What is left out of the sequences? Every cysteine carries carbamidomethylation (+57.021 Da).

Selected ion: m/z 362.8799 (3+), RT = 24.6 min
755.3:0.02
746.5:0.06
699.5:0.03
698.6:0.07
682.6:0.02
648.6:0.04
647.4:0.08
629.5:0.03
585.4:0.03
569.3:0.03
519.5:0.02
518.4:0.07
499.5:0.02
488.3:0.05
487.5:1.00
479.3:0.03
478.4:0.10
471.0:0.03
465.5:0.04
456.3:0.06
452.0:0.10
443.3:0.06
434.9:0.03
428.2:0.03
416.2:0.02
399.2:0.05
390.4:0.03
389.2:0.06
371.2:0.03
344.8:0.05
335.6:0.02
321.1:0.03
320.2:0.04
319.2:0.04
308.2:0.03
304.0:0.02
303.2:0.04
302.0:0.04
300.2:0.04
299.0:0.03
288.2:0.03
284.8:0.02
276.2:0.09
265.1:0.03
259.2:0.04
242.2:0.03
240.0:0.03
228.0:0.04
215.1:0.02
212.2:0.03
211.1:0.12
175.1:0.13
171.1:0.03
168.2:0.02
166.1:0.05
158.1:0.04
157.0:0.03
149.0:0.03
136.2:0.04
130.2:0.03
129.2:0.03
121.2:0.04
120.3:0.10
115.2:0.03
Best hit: IARVEELTR
Estimated probability: 99%
Not ruled out: nothing close
PTMs: none | Formula: C46H83N15O15 | Calculated monoisotopic mass: 1085.6193 Da | Precursor neutral mass: 1085.618 Da
Ions assigned:
755.3:0.02 <?>
746.5:0.06 <y6+>
699.5:0.03 <?>
698.6:0.07 <?>
682.6:0.02 <?>
648.6:0.04 <y5+ iso1>
647.4:0.08 <y5+>
629.5:0.03 <?>
585.4:0.03 <?>
569.3:0.03 <?>
519.5:0.02 <y4+ iso1>
518.4:0.07 <y4+>
499.5:0.02 <?>
488.3:0.05 <?>
487.5:1.00 <y8++>
479.3:0.03 <?>
478.4:0.10 <y8-H2O++>
471.0:0.03 <?>
465.5:0.04 <?>
456.3:0.06 <?>
452.0:0.10 <y7++>
443.3:0.06 <?>
434.9:0.03 <?>
428.2:0.03 <?>
416.2:0.02 <?>
399.2:0.05 <?>
390.4:0.03 <?>
389.2:0.06 <?>
371.2:0.03 <?>
344.8:0.05 <?>
335.6:0.02 <?>
321.1:0.03 <?>
320.2:0.04 <?>
319.2:0.04 <?>
308.2:0.03 <?>
304.0:0.02 <?>
303.2:0.04 <?>
302.0:0.04 <?>
300.2:0.04 <?>
299.0:0.03 <?>
288.2:0.03 <?>
284.8:0.02 <?>
276.2:0.09 <y2+>
265.1:0.03 <?>
259.2:0.04 <?>
242.2:0.03 <?>
240.0:0.03 <?>
228.0:0.04 <?>
215.1:0.02 <?>
212.2:0.03 <?>
211.1:0.12 <?>
175.1:0.13 <y1+>
171.1:0.03 <?>
168.2:0.02 <?>
166.1:0.05 <?>
158.1:0.04 <?>
157.0:0.03 <?>
149.0:0.03 <?>
136.2:0.04 <?>
130.2:0.03 <?>
129.2:0.03 <?>
121.2:0.04 <?>
120.3:0.10 <?>
115.2:0.03 <?>

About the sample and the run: The sample was sourced from Methylorubrum extorquens PA1. Sample conditions: strain: PA1; material: bacterial cells. Enzyme: trypsin. The mass spectrometer used was Orbitrap Fusion, with HCD as the fragmentation method. The fragment scans are low resolution (about ±0.5 m/z).